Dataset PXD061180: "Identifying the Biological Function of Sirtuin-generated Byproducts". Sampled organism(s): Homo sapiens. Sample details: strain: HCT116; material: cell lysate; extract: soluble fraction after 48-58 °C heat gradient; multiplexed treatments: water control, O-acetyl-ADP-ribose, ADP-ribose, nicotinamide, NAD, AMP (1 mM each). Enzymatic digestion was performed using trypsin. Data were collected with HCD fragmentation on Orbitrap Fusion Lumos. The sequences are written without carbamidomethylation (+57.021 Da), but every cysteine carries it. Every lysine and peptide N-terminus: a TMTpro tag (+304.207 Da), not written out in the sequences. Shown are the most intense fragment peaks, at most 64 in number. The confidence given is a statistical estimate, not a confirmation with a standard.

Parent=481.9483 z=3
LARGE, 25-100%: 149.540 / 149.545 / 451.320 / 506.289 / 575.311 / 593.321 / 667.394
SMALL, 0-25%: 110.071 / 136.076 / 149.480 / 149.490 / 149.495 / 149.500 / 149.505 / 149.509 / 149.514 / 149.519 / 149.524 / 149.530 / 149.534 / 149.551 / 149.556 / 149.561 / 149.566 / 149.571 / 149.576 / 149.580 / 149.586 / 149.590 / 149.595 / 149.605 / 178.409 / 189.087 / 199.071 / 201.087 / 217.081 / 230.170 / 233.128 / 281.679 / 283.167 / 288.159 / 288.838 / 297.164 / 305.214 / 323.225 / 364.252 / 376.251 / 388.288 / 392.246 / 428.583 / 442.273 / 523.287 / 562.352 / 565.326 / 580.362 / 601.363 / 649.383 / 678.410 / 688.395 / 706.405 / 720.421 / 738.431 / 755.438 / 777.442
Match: SNSLASEK, probability 99%
Matched intensity: 56%
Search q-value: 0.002
Protein match: TBC1 domain family member 4 (TBC1D4, O60343)
Order taken from the database: none
Labelled peaks:
189.087	int. SE-CO
199.071	int. SE-H2O
217.081	int. SE
281.679	y_2-H2O++
305.214	whole tag
364.252	a_1
392.246	b_1
451.320	y_1
506.289	b_2
562.352	y_2-H2O
565.326	a_3
575.311	b_3-H2O
580.362	y_2
593.321	b_3
649.383	y_3-H2O
667.394	y_3
678.410	a_4
688.395	b_4-H2O
706.405	b_4
720.421	y_4-H2O
738.431	y_4
777.442	b_5